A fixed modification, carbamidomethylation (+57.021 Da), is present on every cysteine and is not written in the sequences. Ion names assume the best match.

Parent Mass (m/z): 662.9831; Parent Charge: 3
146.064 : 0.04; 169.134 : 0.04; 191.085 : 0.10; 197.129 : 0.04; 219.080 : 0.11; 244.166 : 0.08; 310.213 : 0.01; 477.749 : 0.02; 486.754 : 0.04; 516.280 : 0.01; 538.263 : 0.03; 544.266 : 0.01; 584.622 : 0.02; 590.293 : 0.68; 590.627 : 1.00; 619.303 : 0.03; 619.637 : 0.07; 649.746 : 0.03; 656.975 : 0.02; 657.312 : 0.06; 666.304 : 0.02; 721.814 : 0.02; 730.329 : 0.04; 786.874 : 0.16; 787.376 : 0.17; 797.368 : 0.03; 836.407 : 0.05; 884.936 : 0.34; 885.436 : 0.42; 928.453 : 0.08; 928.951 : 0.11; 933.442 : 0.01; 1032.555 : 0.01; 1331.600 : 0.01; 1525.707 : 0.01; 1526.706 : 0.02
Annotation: 244.166: y2 +PK, 486.754: y8++, 544.266: y9++ +D, 1331.600: y11 +ED, 666.304: y11++, 730.329: y12++ +Q, 786.874: y13++ +L, 836.407: y14++ +V, 884.936: y15++ +P, 590.293: y15+++, 928.453: y16++ +S, 619.303: y16+++, 219.080: b2 +MS, 477.749: y8-H2O++, 721.814: y12-NH3++, 191.085: a2, 656.975: p-H2O+++, 657.312: p-NH3+++, 310.213: internal-PVL, 590.627: y15+++ iso1, 619.637: y16+++ iso1, 787.376: y13++ iso1, 885.436: y15++ iso1, 928.951: y16++ iso1
Putative peptide: MSPVLQEDDEKDENIPK
Chance of being right: 99%
Mods: none
Matched intensity: 93%
Bonds covered: 9 of 16
Protein: Protein HIRA (HIRA, P54198)
Species: Homo sapiens
Observed mass: 1985.927 Da

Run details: Sampled organism(s): Homo sapiens. The technique used to fragment the peptides was HCD.